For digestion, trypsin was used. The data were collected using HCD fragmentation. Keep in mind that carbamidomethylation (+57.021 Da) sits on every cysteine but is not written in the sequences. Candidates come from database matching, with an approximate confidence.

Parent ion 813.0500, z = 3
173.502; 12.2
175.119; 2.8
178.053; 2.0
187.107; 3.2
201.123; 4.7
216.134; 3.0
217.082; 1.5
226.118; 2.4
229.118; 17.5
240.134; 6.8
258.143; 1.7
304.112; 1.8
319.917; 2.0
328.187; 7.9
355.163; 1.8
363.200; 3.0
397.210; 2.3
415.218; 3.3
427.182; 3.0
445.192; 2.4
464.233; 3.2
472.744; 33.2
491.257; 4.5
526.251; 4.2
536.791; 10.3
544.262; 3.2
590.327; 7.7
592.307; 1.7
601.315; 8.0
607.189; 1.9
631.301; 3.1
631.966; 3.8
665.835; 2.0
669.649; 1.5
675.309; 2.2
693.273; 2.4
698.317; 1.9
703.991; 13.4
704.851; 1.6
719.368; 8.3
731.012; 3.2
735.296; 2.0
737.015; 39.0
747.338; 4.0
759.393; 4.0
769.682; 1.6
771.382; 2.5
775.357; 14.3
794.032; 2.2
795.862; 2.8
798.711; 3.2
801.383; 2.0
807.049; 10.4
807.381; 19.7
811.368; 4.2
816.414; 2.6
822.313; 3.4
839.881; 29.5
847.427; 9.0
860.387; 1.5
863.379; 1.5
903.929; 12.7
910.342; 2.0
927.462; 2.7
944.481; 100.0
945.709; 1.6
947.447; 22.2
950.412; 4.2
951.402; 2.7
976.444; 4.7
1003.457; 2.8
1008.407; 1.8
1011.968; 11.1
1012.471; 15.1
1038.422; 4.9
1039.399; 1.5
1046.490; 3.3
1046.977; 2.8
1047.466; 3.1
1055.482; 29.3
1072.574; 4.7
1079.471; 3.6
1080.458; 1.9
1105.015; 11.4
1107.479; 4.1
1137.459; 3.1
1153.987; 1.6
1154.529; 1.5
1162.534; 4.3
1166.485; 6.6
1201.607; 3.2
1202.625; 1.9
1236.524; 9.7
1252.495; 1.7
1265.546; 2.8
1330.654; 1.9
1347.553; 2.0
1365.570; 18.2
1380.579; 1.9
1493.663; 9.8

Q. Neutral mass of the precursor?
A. The value is 2436.128 Da, the product of (m/z − 1.00728) and 3.

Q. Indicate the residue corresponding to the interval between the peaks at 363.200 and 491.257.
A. The gap comes to 128.057. The residue that fits is glutamine (Q), residue mass 128.059.

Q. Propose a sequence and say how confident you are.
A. LDVSESKGCMEEKPQEVQTSR
ID confidence: firm, 99%
Next best: nothing close

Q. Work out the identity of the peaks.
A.
  175.119 y1
  187.107 internal VS
  201.123 a2
  216.134 internal SK
  217.082 internal SE
  226.118 internal PQ
  229.118 b2
  240.134 internal EK-H2O
  258.143 internal EK
  304.112 internal SES
  328.187 b3
  355.163 internal PQE
  363.200 y3
  397.210 b4-H2O
  415.218 b4
  464.233 y8-NH3++
  472.744 y8++
  491.257 y4
  526.251 b5-H2O
  536.791 y9++
  544.262 b5
  590.327 y5
  592.307 y10-H2O++
  601.315 y10++
  631.301 b6
  665.835 y11++
  703.991 y18+++
  719.368 y6
  737.015 y19+++
  747.338 b13++
  759.393 b7
  775.357 y20+++
  795.862 b14++
  807.049 p-H2O+++
  807.381 p-NH3+++
  811.368 y13++
  816.414 b8
  839.881 y14++
  847.427 y7
  903.929 y15++
  927.462 y8-NH3
  944.481 y8
  947.447 y16++
  976.444 b9
  1003.457 y17-NH3++
  1011.968 y17++
  1012.471 y17++ 13C
  1046.977 y18-NH3++
  1055.482 y18++
  1072.574 y9
  1105.015 y19++
  1107.479 b10
  1162.534 y20++
  1201.607 y10
  1236.524 b11
  1330.654 y11
  1347.553 b12-H2O
  1365.570 b12
  1493.663 b13